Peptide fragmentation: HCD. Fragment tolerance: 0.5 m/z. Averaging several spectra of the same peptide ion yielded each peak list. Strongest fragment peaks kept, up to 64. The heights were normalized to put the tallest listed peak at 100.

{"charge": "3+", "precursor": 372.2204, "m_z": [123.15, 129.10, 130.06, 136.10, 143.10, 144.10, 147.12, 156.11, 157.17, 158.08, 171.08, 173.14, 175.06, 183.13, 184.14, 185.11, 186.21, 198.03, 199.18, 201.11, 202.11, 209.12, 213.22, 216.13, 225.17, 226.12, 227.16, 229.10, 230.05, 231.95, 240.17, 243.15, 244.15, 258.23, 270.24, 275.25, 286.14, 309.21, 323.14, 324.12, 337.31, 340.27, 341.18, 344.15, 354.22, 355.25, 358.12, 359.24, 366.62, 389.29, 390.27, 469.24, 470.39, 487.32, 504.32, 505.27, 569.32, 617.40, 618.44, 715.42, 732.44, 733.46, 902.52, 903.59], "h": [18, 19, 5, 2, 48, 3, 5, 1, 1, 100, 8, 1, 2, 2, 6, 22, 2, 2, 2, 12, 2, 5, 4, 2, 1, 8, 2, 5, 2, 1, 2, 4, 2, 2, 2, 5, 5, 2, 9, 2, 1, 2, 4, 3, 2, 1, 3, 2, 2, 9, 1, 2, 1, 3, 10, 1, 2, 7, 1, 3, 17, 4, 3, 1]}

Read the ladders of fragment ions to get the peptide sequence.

Precursor (3+) at m/z 372.2204: neutral mass 1113.639 Da.

In the y series, reading runs from the C-terminus and begins at water plus a proton (19.018):
y1 147.12: +128.10 = K/Q
y2 275.25: +128.13 = K/Q
y3 389.29: +114.04 = N
y4 504.32: +115.03 = D
y5 617.40: +113.08 = L/I
y6 732.44: +115.04 = D
y8 902.52: +170.08 = a gap consistent with A + V, or G + L/I
Remainder from the last y ion to MH+: 212.13 = a gap consistent with D + P, or L/I + V

Result: <212.13><170.08>DLDN(K/Q)(K/Q), incomplete where a mass is shown. L = Leu or Ile.

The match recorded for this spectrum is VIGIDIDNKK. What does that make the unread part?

VI accounts for the 212.13 gap (calc. 212.152).
GI accounts for the 170.08 gap (calc. 170.106).
Total: 1113.639 Da calculated, 1113.639 Da from the precursor.

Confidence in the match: firm
Peak labels:
129.10	y1-18
147.12	y1
185.11	a2
213.22	b2
258.23	y2-17
275.25	y2
389.29	y3
390.27	y3 M+1
487.32	y4-17
504.32	y4
505.27	y4 M+1
617.40	y5
618.44	y5 M+1
715.42	y6-17
732.44	y6
733.46	y6 M+1
902.52	y8
903.59	y8 M+1